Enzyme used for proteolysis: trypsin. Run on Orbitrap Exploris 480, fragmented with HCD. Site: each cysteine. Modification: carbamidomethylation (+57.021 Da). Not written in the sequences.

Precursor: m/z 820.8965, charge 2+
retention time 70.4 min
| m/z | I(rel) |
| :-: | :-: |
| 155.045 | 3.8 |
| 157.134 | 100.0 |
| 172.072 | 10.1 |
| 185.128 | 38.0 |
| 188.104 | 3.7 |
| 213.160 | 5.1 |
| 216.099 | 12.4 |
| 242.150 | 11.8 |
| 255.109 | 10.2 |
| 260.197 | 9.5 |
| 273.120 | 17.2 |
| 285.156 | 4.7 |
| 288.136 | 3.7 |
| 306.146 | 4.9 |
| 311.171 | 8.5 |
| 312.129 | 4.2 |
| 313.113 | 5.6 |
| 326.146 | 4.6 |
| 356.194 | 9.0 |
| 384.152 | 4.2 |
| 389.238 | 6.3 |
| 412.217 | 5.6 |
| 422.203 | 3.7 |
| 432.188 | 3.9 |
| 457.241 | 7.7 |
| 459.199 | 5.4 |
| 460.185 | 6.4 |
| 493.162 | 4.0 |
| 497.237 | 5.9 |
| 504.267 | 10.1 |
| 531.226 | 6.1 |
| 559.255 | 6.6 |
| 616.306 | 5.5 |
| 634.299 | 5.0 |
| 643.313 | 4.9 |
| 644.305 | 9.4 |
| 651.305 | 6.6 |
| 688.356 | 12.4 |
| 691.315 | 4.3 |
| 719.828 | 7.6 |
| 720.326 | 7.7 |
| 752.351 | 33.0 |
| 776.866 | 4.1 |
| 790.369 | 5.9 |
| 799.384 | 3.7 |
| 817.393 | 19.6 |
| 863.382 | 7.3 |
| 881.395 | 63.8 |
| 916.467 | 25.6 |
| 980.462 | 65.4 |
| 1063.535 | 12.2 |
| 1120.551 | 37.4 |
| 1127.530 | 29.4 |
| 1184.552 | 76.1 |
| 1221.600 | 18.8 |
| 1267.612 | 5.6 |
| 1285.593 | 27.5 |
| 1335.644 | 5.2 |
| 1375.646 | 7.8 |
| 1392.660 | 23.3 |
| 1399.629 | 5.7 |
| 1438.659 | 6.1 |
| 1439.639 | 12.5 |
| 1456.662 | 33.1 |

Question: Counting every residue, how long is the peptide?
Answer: 15 amino acid residues.

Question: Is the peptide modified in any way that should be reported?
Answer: Yes, report oxidation on M11.

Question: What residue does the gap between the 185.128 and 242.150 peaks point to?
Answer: Gap: 57.022 | Match: glycine (G) | Residue mass: 57.021

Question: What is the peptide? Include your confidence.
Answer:
  AIGNTGFVETM(+15.99)DELK [0.99]

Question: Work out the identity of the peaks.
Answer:
m/z 157.134: a(2)
m/z 172.072: GN internal
m/z 185.128: b(2)
m/z 188.104: NT-CO internal
m/z 216.099: NT internal
m/z 242.150: b(3)
m/z 255.109: GNT-H2O internal
m/z 260.197: y(2)
m/z 273.120: GNT internal
m/z 285.156: IGN internal
m/z 288.136: TGF-H2O internal
m/z 306.146: TGF internal
m/z 356.194: b(4)
m/z 389.238: y(3)
m/z 457.241: b(5)
m/z 493.162: ETM(+15.99)D internal
m/z 497.237: b(6)-NH3
m/z 504.267: y(4)
m/z 634.299: y(11)-H2O 2+
m/z 644.305: b(7)-NH3
m/z 651.305: y(5)
m/z 688.356: y(6)-CH4SO
m/z 691.315: y(12)-H2O 2+
m/z 719.828: y(13)-H2O 2+
m/z 720.326: y(13)-NH3 2+
m/z 752.351: y(6)
m/z 776.866: y(14)-NH3 2+
m/z 817.393: y(7)-CH4SO
m/z 863.382: y(7)-H2O
m/z 881.395: y(7)
m/z 916.467: y(8)-CH4SO
m/z 980.462: y(8)
m/z 1063.535: y(9)-CH4SO
m/z 1120.551: y(10)-CH4SO
m/z 1127.530: y(9)
m/z 1184.552: y(10)
m/z 1221.600: y(11)-CH4SO
m/z 1285.593: y(11)
m/z 1335.644: y(12)-CH4SO
m/z 1392.660: y(13)-CH4SO
m/z 1438.659: y(13)-H2O
m/z 1439.639: y(13)-NH3
m/z 1456.662: y(13)

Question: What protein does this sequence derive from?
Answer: Vitellogenin (RvY_01318-1, A0A1D1UN12, Ramazzottius varieornatus), residues 609 to 623.

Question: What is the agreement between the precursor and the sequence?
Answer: The m/z calculates to 820.8954, so the error is +1.3 ppm.